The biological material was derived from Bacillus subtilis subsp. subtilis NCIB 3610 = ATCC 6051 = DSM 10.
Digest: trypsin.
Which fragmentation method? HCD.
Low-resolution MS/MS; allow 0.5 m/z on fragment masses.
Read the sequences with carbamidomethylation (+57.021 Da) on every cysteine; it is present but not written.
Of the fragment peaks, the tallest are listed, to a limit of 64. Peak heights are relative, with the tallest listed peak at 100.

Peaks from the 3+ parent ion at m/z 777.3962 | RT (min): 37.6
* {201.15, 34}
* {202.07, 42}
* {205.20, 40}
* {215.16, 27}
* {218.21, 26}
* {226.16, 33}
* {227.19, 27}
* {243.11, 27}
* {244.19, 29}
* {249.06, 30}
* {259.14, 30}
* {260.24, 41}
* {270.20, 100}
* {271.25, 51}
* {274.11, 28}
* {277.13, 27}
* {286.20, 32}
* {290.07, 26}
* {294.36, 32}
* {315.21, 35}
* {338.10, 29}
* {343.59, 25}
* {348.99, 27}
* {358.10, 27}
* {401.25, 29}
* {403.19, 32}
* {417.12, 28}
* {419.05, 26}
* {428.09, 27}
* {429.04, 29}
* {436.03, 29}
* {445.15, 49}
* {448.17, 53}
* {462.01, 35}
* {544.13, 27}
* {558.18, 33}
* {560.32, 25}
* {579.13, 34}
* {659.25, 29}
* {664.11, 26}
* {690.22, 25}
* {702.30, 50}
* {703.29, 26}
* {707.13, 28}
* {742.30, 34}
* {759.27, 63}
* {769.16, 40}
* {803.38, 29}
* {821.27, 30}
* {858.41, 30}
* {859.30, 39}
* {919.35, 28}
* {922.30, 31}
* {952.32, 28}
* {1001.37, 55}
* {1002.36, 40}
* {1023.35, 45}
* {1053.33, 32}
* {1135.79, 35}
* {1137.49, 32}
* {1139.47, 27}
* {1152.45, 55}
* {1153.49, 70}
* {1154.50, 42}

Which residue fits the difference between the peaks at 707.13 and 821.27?
The residue mass of asparagine (N) is 114.04, which matches the gap of 114.14.

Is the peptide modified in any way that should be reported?
No, none to report.

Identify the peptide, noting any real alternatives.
{"KNSDVYNTMYIADKEGQIIK": 0.99}

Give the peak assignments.
* 1001.37 = y9
* 445.15 = b4
* 260.24 = y2
* 1002.36 = y9 13C
* 558.18 = y5
* 1053.33 = b9
* 922.30 = b8
* 821.27 = b7
* 803.38 = y14-H2O++ or b7-H2O
* 707.13 = b6
* 417.12 = a4
* 215.16 = a2
* 428.09 = b4-NH3
* 544.13 = b5
* 243.11 = b2 or y2-NH3
* 690.22 = b6-NH3